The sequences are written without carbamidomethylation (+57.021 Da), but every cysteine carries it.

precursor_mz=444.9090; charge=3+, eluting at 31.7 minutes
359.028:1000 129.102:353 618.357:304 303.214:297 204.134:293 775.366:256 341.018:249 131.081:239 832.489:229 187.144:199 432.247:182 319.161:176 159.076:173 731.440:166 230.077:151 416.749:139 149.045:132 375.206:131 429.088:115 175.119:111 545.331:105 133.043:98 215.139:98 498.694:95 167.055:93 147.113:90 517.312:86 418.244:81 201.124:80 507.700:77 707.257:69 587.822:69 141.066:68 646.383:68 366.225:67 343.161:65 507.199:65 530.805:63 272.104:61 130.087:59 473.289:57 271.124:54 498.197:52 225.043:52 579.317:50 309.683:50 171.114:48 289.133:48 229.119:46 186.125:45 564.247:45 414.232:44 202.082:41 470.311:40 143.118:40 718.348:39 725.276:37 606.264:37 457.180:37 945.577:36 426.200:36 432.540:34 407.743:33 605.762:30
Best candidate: GTNDLTLTVDKR - 99%
Modified residues: none
Chemical formula: C55H97N17O21
Cleavages seen: 10 of 11
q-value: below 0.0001
Stretches of unproven order: G1-T2
Peak assignments: a2 = 131.081 | b2-H2O = 141.066 | b2 = 159.076 | y1 = 175.119 | y2 = 303.214 | y5²⁺ = 309.683 | int(NDL) = 343.161 | y6²⁺ = 366.225 | y7-H2O²⁺ = 407.743 | y7²⁺ = 416.749 | y3 = 418.244 | y8²⁺ = 473.289 | y4 = 517.312 | y9²⁺ = 530.805 | y10-NH3²⁺ = 579.317 | y10²⁺ = 587.822 | y5 = 618.357 | y6 = 731.440 | y7 = 832.489 | y8 = 945.577

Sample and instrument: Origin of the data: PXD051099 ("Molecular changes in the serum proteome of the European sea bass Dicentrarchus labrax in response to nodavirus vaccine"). Species: Dicentrarchus labrax. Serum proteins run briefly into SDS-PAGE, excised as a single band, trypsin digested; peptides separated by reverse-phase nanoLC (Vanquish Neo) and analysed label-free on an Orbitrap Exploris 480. Sample conditions: material: blood serum. Digest: trypsin. Instrument for these spectra: Orbitrap Exploris 480.